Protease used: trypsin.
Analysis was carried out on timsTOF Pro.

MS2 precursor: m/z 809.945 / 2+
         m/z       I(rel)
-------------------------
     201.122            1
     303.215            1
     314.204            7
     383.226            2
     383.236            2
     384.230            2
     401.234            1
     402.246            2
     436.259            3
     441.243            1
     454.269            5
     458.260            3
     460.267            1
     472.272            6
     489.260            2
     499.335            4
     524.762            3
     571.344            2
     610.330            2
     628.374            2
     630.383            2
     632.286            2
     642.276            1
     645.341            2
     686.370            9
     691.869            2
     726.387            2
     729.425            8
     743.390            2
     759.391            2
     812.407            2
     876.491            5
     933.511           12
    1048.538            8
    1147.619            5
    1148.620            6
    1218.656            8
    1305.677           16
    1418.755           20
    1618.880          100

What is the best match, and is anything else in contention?
TVLSAVDGFTEPVKR, 0.99

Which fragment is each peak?
303.215 y2, 499.335 y4, 628.374 y5, 729.425 y6, 876.491 y7, 933.511 y8, 1048.538 y9, 1147.619 y10, 1218.656 y11, 1305.677 y12, 1418.755 y13, 201.122 b2, 314.204 b3, 401.234 b4, 472.272 b5, 571.344 b6, 686.370 b7, 743.390 b8, 458.260 y8-H2O++, 383.226 b4-H2O, 454.269 b5-H2O, 1618.880 p, 1148.620 y10 iso1

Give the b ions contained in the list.
b2, b3, b4, b5, b6, b7 and b8.

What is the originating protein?
Putative porin (SAMN05444388_11364, A0A1M5UA42), residues 293 to 307.

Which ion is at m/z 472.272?
It is b5 at m/z 472.272: the first 5 residues (TVLSA), charge 1+.

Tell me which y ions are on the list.
y2, y4, y5, y6, y7, y8, y9, y10, y11, y12 and y13.